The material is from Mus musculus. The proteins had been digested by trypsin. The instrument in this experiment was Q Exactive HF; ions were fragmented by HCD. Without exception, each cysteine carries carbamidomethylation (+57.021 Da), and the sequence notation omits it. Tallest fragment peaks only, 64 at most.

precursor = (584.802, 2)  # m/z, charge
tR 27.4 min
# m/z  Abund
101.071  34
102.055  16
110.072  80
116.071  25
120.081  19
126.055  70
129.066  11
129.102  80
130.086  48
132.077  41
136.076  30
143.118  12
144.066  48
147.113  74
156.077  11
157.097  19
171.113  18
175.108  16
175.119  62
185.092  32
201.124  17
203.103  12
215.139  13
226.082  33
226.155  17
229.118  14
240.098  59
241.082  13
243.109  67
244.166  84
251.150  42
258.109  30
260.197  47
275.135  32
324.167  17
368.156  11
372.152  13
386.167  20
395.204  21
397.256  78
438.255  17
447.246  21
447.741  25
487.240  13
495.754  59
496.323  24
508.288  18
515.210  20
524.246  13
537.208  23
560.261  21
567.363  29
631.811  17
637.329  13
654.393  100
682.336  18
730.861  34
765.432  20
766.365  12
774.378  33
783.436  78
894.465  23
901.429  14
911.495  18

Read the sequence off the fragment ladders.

The precursor, m/z 584.802 with charge state 2+, has neutral mass 1167.589 Da.

y series (read from the C-terminus; start 19.018, water plus a proton):
y1 147.113: +128.095 = K
y2 260.197: +113.084 = L/I
y3 397.256: +137.059 = H
y4 496.323: +99.067 = V
y5 567.363: +71.040 = A
y6 654.393: +87.030 = S
y7 783.436: +129.043 = E
y8 911.495: +128.059 = Q
Going from the last y ion to the whole peptide (MH+): 257.10 = possibly A + W, or C(+57.02) + P, or E + Q

The b ladder begins at 1.007 (a proton) and is read from the N-terminus:
b1 144.066: +143.059 = T with the terminal +42.01
b2 258.109: +114.043 = N
b3 386.167: +128.058 = Q
b4 515.210: +129.043 = E

For the matched peptide, [+42.0106]-TNQESAVHLK, the calculated mass is 1167.588 Da. The ladders do not distinguish L from I.

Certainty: very strong, 99%
Peak labels:
147.113	y1
260.197	y2
397.256	y3
496.323	y4
567.363	y5
654.393	y6
783.436	y7
911.495	y8
144.066	b1
258.109	b2
386.167	b3
515.210	b4
129.102	y1-H2O
130.086	y1-NH3
765.432	y7-H2O
894.465	y8-NH3
447.246	y8-H2O^2
447.741	y8-NH3^2
240.098	b2-H2O
241.082	b2-NH3
368.156	b3-H2O
116.071	a1
143.118	AV-CO internal
171.113	AV internal
243.109	NQ internal
251.150	HL internal
372.152	NQE internal
395.204	SAVH internal
101.071	immonium Q
102.055	immonium E
110.072	immonium H